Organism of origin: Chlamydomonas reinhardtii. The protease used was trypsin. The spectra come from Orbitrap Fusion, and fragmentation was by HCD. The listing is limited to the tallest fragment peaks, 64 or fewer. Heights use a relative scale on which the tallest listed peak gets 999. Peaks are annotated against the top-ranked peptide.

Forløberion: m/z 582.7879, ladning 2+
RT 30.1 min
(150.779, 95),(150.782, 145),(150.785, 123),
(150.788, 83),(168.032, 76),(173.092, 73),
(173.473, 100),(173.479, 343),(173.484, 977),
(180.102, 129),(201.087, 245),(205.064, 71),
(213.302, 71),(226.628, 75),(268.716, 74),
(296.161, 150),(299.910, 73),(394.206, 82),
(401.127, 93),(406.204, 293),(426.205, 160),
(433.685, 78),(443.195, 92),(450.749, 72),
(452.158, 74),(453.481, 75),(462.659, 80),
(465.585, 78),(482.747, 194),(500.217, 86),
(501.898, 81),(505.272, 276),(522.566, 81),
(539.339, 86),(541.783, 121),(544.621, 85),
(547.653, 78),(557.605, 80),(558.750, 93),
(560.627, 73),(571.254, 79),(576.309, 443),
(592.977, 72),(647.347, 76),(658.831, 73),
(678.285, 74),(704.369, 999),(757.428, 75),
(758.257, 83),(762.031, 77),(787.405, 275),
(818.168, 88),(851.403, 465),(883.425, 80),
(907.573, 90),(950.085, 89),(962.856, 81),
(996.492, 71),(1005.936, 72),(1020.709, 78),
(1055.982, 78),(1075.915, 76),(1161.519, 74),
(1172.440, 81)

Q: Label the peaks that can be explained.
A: 406.204 y4 | 505.272 y5 | 576.309 y6 | 647.347 y7 | 704.369 y8 | 851.403 y9 | 426.205 y9(2+) | 482.747 y10(2+) | 201.087 b2 | 787.405 y9-CH4SO | 394.206 y9-CH4SO(2+) | 450.749 y10-CH4SO(2+) | 296.161 b3-H2O | 443.195 b4-H2O | 500.217 b5-H2O | 571.254 b6-H2O | 173.092 a2

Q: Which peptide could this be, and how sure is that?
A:
* EAIM(+15.99)GAAVSGSR: confident

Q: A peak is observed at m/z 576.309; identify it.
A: The peak at m/z 576.309 belongs to y6, i.e. the last 6 residues (AVSGSR), charge 1+.